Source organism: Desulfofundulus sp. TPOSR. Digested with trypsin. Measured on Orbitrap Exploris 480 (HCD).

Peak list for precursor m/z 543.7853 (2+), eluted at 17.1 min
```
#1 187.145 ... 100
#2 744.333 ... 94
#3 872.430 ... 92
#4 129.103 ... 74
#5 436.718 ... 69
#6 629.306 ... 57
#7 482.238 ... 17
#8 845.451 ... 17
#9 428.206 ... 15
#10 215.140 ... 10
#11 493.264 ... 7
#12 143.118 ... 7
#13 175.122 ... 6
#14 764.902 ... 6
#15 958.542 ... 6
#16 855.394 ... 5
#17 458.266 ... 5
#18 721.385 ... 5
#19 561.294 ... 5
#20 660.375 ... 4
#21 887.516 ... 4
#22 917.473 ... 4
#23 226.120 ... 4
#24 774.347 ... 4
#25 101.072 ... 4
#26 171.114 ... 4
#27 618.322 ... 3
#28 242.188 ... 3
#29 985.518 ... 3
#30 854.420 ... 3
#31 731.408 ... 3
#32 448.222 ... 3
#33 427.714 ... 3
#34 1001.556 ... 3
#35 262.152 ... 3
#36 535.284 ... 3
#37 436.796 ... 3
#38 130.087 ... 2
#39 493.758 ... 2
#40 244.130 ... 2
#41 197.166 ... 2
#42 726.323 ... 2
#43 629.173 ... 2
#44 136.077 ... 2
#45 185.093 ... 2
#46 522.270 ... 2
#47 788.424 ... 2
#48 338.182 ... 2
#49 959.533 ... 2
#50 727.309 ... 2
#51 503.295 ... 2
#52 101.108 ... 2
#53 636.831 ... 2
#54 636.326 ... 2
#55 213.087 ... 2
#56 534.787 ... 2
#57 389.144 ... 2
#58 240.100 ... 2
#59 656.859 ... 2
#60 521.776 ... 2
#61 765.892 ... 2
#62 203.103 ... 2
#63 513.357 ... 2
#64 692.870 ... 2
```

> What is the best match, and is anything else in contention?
{"TIKDFGSYR": 0.99}

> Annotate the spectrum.
175.122: y1
338.182: y2
482.238: y4
629.306: y5
744.333: y6
872.430: y7
436.718: y7²⁺
985.518: y8
493.264: y8²⁺
215.140: b2
458.266: b4
726.323: y6-H2O
727.309: y6-NH3
854.420: y7-H2O
427.714: y7-H2O²⁺
428.206: y7-NH3²⁺
187.145: a2
242.188: int(IK)
244.130: int(KD)
448.222: int(KDFG)
101.108: immonium K
136.077: immonium Y

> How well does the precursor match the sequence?
The theoretical m/z is 543.7826, which gives an error of +5.0 ppm.

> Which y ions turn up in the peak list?
y1, y2, y4, y5, y6, y7 and y8.